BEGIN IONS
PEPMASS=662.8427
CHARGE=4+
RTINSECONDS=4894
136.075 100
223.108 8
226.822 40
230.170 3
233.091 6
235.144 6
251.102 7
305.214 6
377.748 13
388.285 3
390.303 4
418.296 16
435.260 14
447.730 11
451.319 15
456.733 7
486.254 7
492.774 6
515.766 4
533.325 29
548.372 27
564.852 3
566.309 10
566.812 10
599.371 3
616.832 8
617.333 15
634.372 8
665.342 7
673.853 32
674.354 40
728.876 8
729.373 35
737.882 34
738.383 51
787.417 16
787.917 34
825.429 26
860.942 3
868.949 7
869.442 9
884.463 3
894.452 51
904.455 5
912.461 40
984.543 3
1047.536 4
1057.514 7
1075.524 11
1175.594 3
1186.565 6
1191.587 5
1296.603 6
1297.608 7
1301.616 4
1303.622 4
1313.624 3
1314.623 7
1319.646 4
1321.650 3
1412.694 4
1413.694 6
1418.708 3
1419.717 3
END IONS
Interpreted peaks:
m/z 377.748: y3++ +FK[+304.2071]R
m/z 435.260: y4++ +D
m/z 984.543: y5 +D
m/z 492.774: y5++
m/z 566.309: y6++ +F
m/z 616.832: y7++ +T
m/z 673.853: y8++ +N
m/z 737.882: y9++ +Q
m/z 787.417: y10++ +V
m/z 868.949: y11++ +Y
m/z 418.296: b1 +[+304.2071]-I
m/z 533.325: b2 +D
m/z 825.429: b4 +EY
m/z 912.461: b5 +S
m/z 1075.524: b6 +Y
m/z 665.342: y8-NH3++
m/z 728.876: y9-H2O++
m/z 729.373: y9-NH3++
m/z 894.452: b5-H2O
m/z 1057.514: b6-H2O
m/z 390.303: a1
m/z 634.372: a3
m/z 884.463: a5
m/z 1047.536: a6
m/z 223.108: internal-YS-CO
m/z 233.091: internal-YS-H2O
m/z 251.102: internal-YS
m/z 136.075: Y immonium
m/z 305.214: whole tag
m/z 566.812: y6++ iso1
m/z 674.354: y8++ iso1
m/z 738.383: y9++ iso1
Interpretation: [+304.2071]-IDEYSYVQNTFDDFK[+304.2071]R [99%]
PTMs: a TMTpro tag on the N-terminus and a TMTpro tag on K15; Calculated mass: 2647.3415 Da; Share of listed intensity explained: 70%; Cleavages seen: 12 of 15; From protein: diguanylate cyclase (Bd1434, Q6MN29); Location: 134-149; Taxon: Bdellovibrio bacteriovorus

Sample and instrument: The biological material was derived from Bdellovibrio bacteriovorus HD100. Conditions of this sample: strain: HD100 and K-12 MG1655; material: cell pellet; genotype: wild type; medium: Ca/HEPES buffer. Proteins were digested with trypsin. The peptides were measured on Orbitrap Fusion Lumos.